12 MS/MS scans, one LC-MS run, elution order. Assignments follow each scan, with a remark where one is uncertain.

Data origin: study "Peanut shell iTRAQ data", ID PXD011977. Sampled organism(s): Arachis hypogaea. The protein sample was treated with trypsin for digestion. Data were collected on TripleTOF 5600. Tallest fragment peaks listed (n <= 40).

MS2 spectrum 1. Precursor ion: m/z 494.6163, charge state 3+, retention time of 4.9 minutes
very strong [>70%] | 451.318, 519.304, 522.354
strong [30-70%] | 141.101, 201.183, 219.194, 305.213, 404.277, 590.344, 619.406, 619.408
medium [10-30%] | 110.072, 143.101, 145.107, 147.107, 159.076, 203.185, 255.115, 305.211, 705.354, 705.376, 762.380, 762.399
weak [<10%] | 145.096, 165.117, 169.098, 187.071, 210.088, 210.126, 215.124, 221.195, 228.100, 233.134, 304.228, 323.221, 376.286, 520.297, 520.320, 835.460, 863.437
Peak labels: y1 +K(+304.21) (451.32) | y2 +A (522.35) | y3 +P (619.41) | b1 +(+304.21)-V (404.28) | b2 +D (519.30) | b3 +A (590.34) | b4 +N(+0.98) (705.38) | b5 +G (762.40) | b6 +T (863.44) | a1 (376.29) | internal PA-CO (141.10) | internal GT (159.08) | internal PA (169.10) | internal DA (187.07) | tag ion (305.21)
First choice: (+304.21)-VDAN(+0.98)GTPAK(+304.21)
P(correct): 99%
Chemical formula: C50[13C]14H108N16[15N]2O21
Share of listed intensity explained: 57%
Residues the ladder does not order: none

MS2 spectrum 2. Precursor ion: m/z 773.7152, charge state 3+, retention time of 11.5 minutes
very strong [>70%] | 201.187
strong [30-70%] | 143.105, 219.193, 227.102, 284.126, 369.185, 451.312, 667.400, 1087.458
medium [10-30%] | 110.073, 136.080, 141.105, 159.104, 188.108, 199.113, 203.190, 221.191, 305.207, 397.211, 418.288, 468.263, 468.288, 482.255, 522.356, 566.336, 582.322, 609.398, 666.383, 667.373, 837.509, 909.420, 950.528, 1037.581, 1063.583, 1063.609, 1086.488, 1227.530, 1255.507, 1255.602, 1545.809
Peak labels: y1 +K(+304.21) (451.31) | y2 +D (566.34) | y3 +T (667.40) | y5 +GI (837.51) | y7 +PE (1063.58) | b1 +(+304.21)-Y (468.26) | b2 +N (582.32) | b7 (1087.46) | b5-CH4SO (909.42)
First choice: (+304.21)-YNM(+15.99)EN(+0.98)GGPAPEGITDK(+304.21) with an M+1 precursor
P(correct): 45%
Also possible: (+304.21)-YNM(+15.99)ENGGPAPEGITDK(+304.21) with an M+2 precursor (confidence 35%)
The 1 Da shift has two readings: isotope or deamidation.

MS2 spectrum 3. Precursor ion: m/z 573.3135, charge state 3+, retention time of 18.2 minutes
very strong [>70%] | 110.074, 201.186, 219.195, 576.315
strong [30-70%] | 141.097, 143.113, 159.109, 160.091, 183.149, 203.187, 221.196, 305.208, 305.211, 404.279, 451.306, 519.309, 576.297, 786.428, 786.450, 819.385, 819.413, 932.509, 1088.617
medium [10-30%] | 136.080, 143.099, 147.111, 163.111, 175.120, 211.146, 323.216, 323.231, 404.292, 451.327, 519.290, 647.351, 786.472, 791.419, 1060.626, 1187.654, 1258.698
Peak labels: y1 +R (175.12) | y5 (519.29) | y6 +G (576.32) | y8 +PL (786.45) | b1 +(+304.21)-V (404.28) | b2 +D (519.31) | b5 +QN(+0.98)G (819.41) | b6 +L (932.51) | a5 (791.42)
First choice: (+304.21)-VDQN(+0.98)GLPLGTSVGR
P(correct): 95%
Chemical formula: C66[13C]7H124N21[15N]O25
Share of listed intensity explained: 24%
Residues the ladder does not order: Q3-G5, P7-L8, T10-G13

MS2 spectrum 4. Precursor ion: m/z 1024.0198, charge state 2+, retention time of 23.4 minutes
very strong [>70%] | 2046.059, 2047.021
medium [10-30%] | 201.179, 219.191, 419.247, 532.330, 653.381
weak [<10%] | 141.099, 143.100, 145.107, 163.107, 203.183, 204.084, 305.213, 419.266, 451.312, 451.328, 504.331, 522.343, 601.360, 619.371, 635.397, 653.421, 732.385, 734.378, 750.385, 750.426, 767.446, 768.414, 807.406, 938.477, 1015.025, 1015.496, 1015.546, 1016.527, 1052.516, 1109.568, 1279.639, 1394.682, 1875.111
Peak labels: y1 +K(+304.21) (451.31) | y4 +N(+0.98)MA (768.41) | b2 +(+304.21)-NI (532.33) | b3 +S (619.37) | b4 +M (750.43) | b6 +GM (938.48) | b7 +N (1052.52) | b9 +LN (1279.64) | b10 +N(+0.98) (1394.68) | b3-H2O (601.36) | precursor-H2O^2 (1015.03) | tag ion (305.21)
First choice: (+304.21)-NISMGMNLNN(+0.98)MAK(+304.21)
P(correct): 60%
Also possible: (+304.21)-NISMGMNLN(+0.98)NMAK(+304.21) (confidence 20%)
The doubt is over which residue is modified.

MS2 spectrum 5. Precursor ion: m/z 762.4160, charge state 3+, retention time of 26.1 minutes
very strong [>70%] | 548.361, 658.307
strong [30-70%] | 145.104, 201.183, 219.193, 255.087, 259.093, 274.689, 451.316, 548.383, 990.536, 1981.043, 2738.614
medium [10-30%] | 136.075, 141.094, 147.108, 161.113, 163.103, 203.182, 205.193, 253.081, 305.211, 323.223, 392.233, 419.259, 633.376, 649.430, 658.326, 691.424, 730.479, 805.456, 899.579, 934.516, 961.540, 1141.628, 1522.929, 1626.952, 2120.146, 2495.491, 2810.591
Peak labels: none made
First choice: no confident match

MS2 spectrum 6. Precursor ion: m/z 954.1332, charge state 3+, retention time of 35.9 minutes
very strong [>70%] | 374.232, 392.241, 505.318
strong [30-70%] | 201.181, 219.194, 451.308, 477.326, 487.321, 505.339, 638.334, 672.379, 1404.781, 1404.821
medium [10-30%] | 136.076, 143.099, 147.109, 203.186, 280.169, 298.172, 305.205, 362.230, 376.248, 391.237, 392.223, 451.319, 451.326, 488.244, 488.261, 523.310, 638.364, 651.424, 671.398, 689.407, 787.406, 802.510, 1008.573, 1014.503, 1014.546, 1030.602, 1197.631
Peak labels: y4 (488.26) | y6 +AI (672.38) | y7 +D (787.41) | y10 +GGI (1014.55) | b1 +(+304.21)-A (376.25) | b2 +F (523.31) | b3 +N(+0.98) (638.33) | immonium Y (136.08)
First choice: (+304.21)-AFN(+0.98)GTFIAAGGYDQQGGIDAIAQNR
P(correct): 80%

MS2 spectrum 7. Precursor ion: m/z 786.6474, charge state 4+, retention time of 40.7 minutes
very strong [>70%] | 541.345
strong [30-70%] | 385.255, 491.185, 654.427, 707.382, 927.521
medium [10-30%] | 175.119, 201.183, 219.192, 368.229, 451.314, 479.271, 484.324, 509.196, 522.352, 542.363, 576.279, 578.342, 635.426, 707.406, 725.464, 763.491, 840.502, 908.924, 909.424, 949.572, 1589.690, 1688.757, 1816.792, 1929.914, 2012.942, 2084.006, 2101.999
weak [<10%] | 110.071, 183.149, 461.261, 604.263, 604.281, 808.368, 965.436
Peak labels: y1 +R (175.12) | y3 +PI (385.26) | y4 +V (484.32) | y5 +G (541.35) | y6 +L (654.43) | y7 +A (725.46) | y8 +D (840.50) | y9 +S (927.52) | b2 +(+304.21)-SS (479.27) | b3 +V (578.34) | b4 +E (707.38) | b12 (1589.69) | b13 +V (1688.76) | b14^2 +Q (908.92) | b15 +I (1929.91) | b17 +TA (2102.00) | y3-NH3 (368.23) | b2-H2O (461.26) | b16-H2O (2012.94) | b17-H2O (2084.01) | immonium H (110.07) | b14^2+i (909.42)
First choice: (+304.21)-SSVEPMGEESDHVQITALSDALGVPIR with an M+2 precursor
P(correct): 98%
Chemical formula: C127[13C]7H221N36[15N]O47S
Share of listed intensity explained: 66%
Residues the ladder does not order: S1-S2, P5-H12, T16-A17, P25-I26

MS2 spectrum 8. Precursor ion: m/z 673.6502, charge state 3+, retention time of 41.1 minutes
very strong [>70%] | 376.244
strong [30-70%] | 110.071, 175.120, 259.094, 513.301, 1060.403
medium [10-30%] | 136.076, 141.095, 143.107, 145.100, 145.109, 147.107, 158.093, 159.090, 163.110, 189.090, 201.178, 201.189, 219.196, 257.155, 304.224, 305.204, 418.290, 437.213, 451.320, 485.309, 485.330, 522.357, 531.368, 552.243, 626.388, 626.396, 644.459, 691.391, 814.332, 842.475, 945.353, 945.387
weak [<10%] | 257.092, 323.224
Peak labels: y1 +R (175.12) | y3 +FD (437.21) | y4 +D (552.24) | y6 +FD (814.33) | y7 +M (945.39) | y8 +N(+0.98) (1060.40) | b1 +(+304.21)-A (376.24) | b2 +H (513.30) | b2^2 (257.16) | b3 +I (626.40) | y1-NH3 (158.09) | b5-H2O (842.48) | a2 (485.31) | immonium H (110.07)
First choice: (+304.21)-AHIFSVN(+0.98)MFDDFDR
P(correct): 98%
Chemical formula: C84[13C]7H131N22[15N]O27S
Share of listed intensity explained: 53%
Residues the ladder does not order: F4-V6, F9-D10, F12-D13

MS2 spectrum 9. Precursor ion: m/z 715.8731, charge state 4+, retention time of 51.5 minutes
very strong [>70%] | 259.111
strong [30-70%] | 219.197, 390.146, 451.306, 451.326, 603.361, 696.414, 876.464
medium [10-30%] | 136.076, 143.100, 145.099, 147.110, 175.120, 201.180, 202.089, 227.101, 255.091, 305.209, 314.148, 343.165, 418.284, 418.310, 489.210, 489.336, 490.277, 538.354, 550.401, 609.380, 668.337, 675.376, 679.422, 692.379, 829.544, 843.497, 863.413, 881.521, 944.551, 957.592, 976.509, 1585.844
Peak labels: y1 +R (175.12) | y6 (692.38) | y9 +VAN (976.51) | b2 +(+304.21)-LA (489.34) | b6 (876.46) | immonium Y (136.08)
First choice: (+304.21)-LAGENSVIDNLPEEVVANSYGLPR
P(correct): 50%

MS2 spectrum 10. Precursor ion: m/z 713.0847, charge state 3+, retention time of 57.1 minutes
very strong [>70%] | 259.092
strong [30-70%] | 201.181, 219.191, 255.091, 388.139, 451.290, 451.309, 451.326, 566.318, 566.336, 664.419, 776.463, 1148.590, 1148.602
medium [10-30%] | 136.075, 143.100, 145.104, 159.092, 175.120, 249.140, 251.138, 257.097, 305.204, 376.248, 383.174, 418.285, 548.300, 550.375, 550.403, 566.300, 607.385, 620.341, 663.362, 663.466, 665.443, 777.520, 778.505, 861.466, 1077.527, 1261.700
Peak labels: y1 +K(+304.21) (451.33) | y4 +GGV (664.42) | y5 +L (777.52) | b2 +(+304.21)-FN (566.32) | b4 +PL (776.46) | b7 +WN(+0.98)A (1148.60) | b8 +L (1261.70) | immonium W (159.09)
First choice: (+304.21)-FNPLWN(+0.98)ALVLGGVK(+304.21)
P(correct): 45%

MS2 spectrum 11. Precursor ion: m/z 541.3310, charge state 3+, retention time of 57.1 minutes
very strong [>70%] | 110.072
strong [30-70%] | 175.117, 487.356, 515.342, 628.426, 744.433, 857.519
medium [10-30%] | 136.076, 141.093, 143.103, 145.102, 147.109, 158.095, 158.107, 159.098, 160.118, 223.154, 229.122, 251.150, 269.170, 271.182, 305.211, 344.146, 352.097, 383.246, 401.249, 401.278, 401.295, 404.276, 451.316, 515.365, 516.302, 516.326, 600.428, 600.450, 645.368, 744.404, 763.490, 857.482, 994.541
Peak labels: y1 +R (175.12) | y3 +IL (401.30) | y5 +ED (645.37) | y6 +V (744.43) | y7 +I (857.52) | b2 +(+304.21)-PL (515.34) | b3 +L (628.43) | b4^2 +H (383.25) | y1-NH3 (158.10) | y2-NH3 (271.18) | a2 (487.36) | a3 (600.43) | internal LH-CO (223.15) | internal LH (251.15) | internal VED (344.15) | immonium H (110.07) | tag ion (305.21)
First choice: (+304.21)-PLLHIVEDILR
P(correct): 99%
Chemical formula: C68[13C]7H128N19[15N]O19
Share of listed intensity explained: 61%
Residues the ladder does not order: P1-L2, E7-D8

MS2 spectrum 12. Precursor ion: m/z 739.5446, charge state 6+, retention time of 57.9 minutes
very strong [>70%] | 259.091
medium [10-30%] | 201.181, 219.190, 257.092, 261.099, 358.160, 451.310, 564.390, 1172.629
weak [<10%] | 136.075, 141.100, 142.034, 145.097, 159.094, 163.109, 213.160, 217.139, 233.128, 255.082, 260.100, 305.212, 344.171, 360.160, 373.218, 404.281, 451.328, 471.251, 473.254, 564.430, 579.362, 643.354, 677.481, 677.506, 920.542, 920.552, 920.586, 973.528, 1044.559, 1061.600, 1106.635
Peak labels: y1 +K(+304.21) (451.31) | b1 +(+304.21)-V (404.28) | b4^2 +GHF (373.22) | b6 +VE (973.53) | b7 +A (1044.56) | b8 +Q (1172.63) | b9^2 +I (643.35) | immonium Y (136.08)
First choice: (+304.21)-VGHFVEAQILEAIGVDYVDESEALAVADEQNHINK(+304.21) with an M+1 precursor
P(correct): 20%
Also possible: (+304.21)-VGHFVEAQILEALGVDYVDESEALAVADEQNHINK(+304.21) with an M+1 precursor (confidence 20%); (+304.21)-VGHFVEAQILEAIGVDYVDESEALAVADEQNHIN(+0.98)K(+304.21) (confidence 10%); (+304.21)-VGHFVEAQILEAIGVDYVDESEALAVADEQN(+0.98)HINK(+304.21) (confidence 10%)